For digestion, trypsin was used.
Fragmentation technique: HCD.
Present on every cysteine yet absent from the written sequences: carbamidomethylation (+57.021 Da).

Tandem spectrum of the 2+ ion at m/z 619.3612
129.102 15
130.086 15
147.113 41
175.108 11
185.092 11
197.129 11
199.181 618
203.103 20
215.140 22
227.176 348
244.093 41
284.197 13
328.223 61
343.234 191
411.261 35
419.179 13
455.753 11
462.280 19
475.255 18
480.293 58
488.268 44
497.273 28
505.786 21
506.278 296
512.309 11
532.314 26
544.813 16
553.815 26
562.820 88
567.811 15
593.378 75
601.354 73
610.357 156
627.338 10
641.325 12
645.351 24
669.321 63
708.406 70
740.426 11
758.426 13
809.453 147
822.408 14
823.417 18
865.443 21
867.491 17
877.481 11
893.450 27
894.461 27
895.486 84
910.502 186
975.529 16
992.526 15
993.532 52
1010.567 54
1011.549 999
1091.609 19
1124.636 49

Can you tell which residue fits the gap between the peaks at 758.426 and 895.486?
Observed difference: 137.060. Matching residue: histidine (H). Residue mass: 137.059.

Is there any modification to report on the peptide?
Yes, this peptide has deamidation on N6.

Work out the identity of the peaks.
{"147.113": "y1", "343.234": "y3", "480.293": "y4", "593.378": "y5", "708.406": "y6", "809.453": "y7", "910.502": "y8", "455.753": "y8++", "1011.549": "y9", "506.278": "y9++", "1124.636": "y10", "562.820": "y10++", "227.176": "b2", "328.223": "b3", "645.351": "b6", "758.426": "b7", "895.486": "b8", "1091.609": "b10", "129.102": "y1-H2O", "130.086": "y1-NH3", "462.280": "y4-H2O", "993.532": "y9-H2O", "497.273": "y9-H2O++", "553.815": "y10-H2O++", "411.261": "b4-H2O", "512.309": "b5-H2O", "627.338": "b6-H2O", "740.426": "b7-H2O", "877.481": "b8-H2O", "199.181": "a2", "867.491": "a8", "610.357": "p-H2O++", "175.108": "int TT-CO", "185.092": "int TT-H2O", "197.129": "int PV", "203.103": "int TT", "215.140": "int IT", "419.179": "int TTTN(deam)"}

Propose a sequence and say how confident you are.
IITTTN(deam)LHPVK - 99%

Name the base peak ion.
The signal at m/z 1011.549 corresponds to y9, namely the last 9 residues (TTTNLHPVK), charge 1+.